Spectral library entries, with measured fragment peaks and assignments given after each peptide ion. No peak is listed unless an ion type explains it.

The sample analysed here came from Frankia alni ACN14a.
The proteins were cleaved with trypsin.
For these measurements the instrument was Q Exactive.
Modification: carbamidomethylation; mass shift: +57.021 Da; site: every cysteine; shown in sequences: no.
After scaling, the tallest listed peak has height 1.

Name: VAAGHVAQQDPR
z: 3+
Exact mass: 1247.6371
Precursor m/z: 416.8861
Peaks
> 101.0717 0.027 "Q immonium"
> 110.0716 0.088 "H immonium"
> 112.0873 0.011 "R-NH3 immonium"
> 143.1182 0.195 "a2"
> 158.0926 0.019 "y1-NH3"
> 171.1127 0.095 "b2"
> 175.1190 0.161 "y1"
> 195.0879 0.021 "int(GH)"
> 209.1399 0.012 "int(HV-CO)"
> 237.1338 0.025 "int(HV)"
> 254.1610 0.021 "y2-H2O"
> 255.1442 0.040 "y2-NH3"
> 266.1247 0.111 "int(AGH)"
> 272.1716 1.000 "y2"
> 294.1545 0.025 "int(GHV)"
> 337.1615 0.066 "int(AAGH)"
> 365.1946 0.070 "int(AGHV)"
> 408.2383 0.058 "a5"
> 436.2309 0.117 "b5"
> 643.3145 0.021 "y5"
> 714.3535 0.092 "y6"
> 813.4197 0.059 "y7"
Probability: 99%

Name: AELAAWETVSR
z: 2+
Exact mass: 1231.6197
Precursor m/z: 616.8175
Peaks
> 86.0971 0.356 "L/I immonium"
> 102.0554 0.066 "E immonium"
> 112.0871 0.027 "R-NH3 immonium"
> 115.0872 0.013 "int(AA-CO)"
> 143.0817 0.050 "int(AA)"
> 157.1092 0.010 "y1-H2O"
> 157.1335 0.101 "int(LA-CO)"
> 158.0925 0.010 "y1-NH3"
> 159.0911 0.072 "W immonium"
> 173.0922 0.378 "a2"
> 175.1190 0.143 "y1"
> 185.1286 0.184 "int(LA)"
> 201.0871 1.000 "b2"
> 215.1387 0.030 "int(EL-CO)"
> 225.1232 0.021 "int(EL-H2O)"
> 230.1292 0.021 "int(AW-CO)"
> 243.1342 0.027 "int(EL)"
> 245.1243 0.030 "y2-NH3"
> 256.1655 0.088 "int(LAA)"
> 258.1250 0.053 "int(AW)"
> 262.1513 0.076 "y2"
> 286.1761 0.038 "a3"
> 288.1326 0.012 "int(WE-CO)"
> 296.1609 0.065 "y5++"
> 314.1709 0.441 "b3"
> 316.1292 0.010 "int(WE)"
> 329.1592 0.013 "int(AAW)"
> 357.2117 0.045 "a4"
> 361.2214 0.054 "y3"
> 367.1968 0.032 "b4-H2O"
> 380.6893 0.021 "y6-NH3++"
> 385.2086 0.159 "b4"
> 387.1644 0.012 "int(AWE)"
> 389.1953 0.024 "y6++"
> 428.2493 0.037 "a5"
> 456.2464 0.049 "b5"
> 462.2674 0.249 "y4"
> 573.2966 0.034 "y5-H2O"
> 591.3095 0.385 "y5"
> 642.3217 0.011 "b6"
> 759.3757 0.033 "y6-H2O"
> 760.3639 0.030 "y6-NH3"
> 777.3889 0.762 "y6"
> 830.4172 0.030 "y7-H2O"
> 848.4247 0.877 "y7"
> 901.4517 0.012 "y8-H2O"
> 919.4639 0.665 "y8"
> 1032.5476 0.262 "y9"
Probability: 99%

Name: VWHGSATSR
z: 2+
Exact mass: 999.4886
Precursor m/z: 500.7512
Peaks
> 72.0815 0.075 "V immonium"
> 110.0717 0.388 "H immonium"
> 112.0871 0.027 "R-NH3 immonium"
> 158.0928 0.025 "y1-NH3"
> 159.0911 0.049 "W immonium"
> 175.1191 0.170 "y1"
> 195.0881 0.069 "int(HG)"
> 245.1244 0.021 "y2-NH3"
> 258.1602 0.108 "a2"
> 286.1537 0.047 "b2"
> 324.1458 0.065 "int(WH)"
> 349.1713 0.075 "y7-H2O++"
> 358.1776 1.000 "y7++"
> 405.2053 0.014 "b3-H2O"
> 423.2148 0.100 "b3"
> 442.7047 0.103 "y8-NH3++"
> 451.2188 0.097 "y8++"
> 521.2694 0.087 "y5"
> 560.2827 0.024 "y6-H2O"
> 578.2893 0.581 "y6"
> 698.3247 0.013 "y7-NH3"
> 715.3484 0.360 "y7"
Probability: 99%